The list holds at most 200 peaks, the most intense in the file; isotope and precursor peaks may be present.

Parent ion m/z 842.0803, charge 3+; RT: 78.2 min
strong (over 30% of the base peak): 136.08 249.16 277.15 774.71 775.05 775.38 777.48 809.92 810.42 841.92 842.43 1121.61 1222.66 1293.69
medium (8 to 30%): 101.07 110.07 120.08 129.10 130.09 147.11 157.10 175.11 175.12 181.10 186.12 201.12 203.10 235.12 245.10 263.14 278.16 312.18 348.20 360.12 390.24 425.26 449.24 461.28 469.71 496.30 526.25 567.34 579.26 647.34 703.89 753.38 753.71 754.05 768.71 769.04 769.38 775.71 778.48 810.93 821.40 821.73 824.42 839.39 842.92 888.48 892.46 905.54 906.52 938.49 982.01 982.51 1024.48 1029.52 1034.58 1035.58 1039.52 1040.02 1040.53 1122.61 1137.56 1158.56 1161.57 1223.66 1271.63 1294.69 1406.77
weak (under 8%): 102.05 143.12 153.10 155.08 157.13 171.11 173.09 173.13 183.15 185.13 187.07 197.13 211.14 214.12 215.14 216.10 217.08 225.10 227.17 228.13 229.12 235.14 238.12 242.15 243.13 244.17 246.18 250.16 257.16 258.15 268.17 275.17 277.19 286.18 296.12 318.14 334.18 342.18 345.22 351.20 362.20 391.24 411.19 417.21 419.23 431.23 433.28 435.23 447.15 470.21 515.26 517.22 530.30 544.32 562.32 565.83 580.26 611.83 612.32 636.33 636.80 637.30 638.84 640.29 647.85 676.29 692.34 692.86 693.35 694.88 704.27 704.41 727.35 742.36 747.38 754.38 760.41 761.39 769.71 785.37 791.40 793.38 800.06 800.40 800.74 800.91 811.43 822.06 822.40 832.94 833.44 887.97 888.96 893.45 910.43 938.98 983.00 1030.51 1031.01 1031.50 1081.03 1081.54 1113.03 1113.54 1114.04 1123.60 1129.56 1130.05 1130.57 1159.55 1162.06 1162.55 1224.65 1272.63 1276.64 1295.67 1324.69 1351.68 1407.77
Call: TTPM[Oxidation]DSTGVPHILEHTVLC[Carbamidomethyl]GSQK, 0.99
Molecular formula: C106H174N30O37S2
Monoisotopic mass: 2523.2098 Da
Precursor mass error: +3.7 ppm
Share of listed intensity explained: 32%
Backbone bonds with an ion: 20 of 22
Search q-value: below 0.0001
From protein: Presequence protease, mitochondrial (PITRM1, Q5JRX3)
Organism: Homo sapiens
Order taken from the database: G8-V9
Peaks accounted for:
| m/z | ion |
|---|---|
| 101.07 | immonium Q |
| 102.05 | immonium E |
| 110.07 | immonium H |
| 129.10 | y(1)-H2O |
| 130.09 | y(1)-NH3 |
| 147.11 | y(1) |
| 173.09 | y(3)-NH3(2+) |
| 175.11 | a(2) |
| 203.10 | b(2) |
| 257.16 | y(2)-H2O |
| 258.15 | y(2)-NH3 |
| 275.17 | y(2) |
| 362.20 | y(3) |
| 419.23 | y(4) |
| 515.26 | y(9)(2+) |
| 579.26 | y(5) |
| 580.26 | y(5) iso1 |
| 636.33 | y(11)(2+) |
| 692.34 | y(6) |
| 692.86 | y(12)(2+) |
| 693.35 | y(6) iso1 |
| 742.36 | y(20)(3+) |
| 761.39 | y(13)(2+) |
| 774.71 | y(21)(3+) |
| 775.05 | y(21)(3+) iso1 |
| 775.38 | y(21)(3+) iso2 |
| 775.71 | y(21)(3+) iso3 |
| 791.40 | y(7) |
| 809.92 | y(14)(2+) |
| 810.42 | y(14)(2+) iso1 |
| 810.93 | y(14)(2+) iso2 |
| 811.43 | y(14)(2+) iso3 |
| 887.97 | y(16)(2+) |
| 892.46 | y(8) |
| 893.45 | y(8) iso1 |
| 938.49 | y(17)(2+) |
| 938.98 | y(17)(2+) iso1 |
| 982.01 | y(18)(2+) |
| 982.51 | y(18)(2+) iso1 |
| 1029.52 | y(9) |
| 1030.51 | y(9) iso1 |
| 1039.52 | y(19)(2+) |
| 1040.02 | y(19)(2+) iso1 |
| 1040.53 | y(19)(2+) iso2 |
| 1113.03 | y(20)(2+) |
| 1113.54 | y(20)(2+) iso1 |
| 1114.04 | y(20)(2+) iso2 |
| 1129.56 | y(21)-CH4SO(2+) |
| 1158.56 | y(10) |
| 1161.57 | y(21)(2+) |
| 1271.63 | y(11) |
| 1272.63 | y(11) iso1 |

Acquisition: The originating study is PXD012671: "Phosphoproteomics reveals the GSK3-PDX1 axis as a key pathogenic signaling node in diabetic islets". Species listed for the study: Homo sapiens and Mus musculus. Sample conditions: material: pancreatic islets. Proteins were proteolysed with trypsin. Instrument and fragmentation method: Q Exactive, HCD.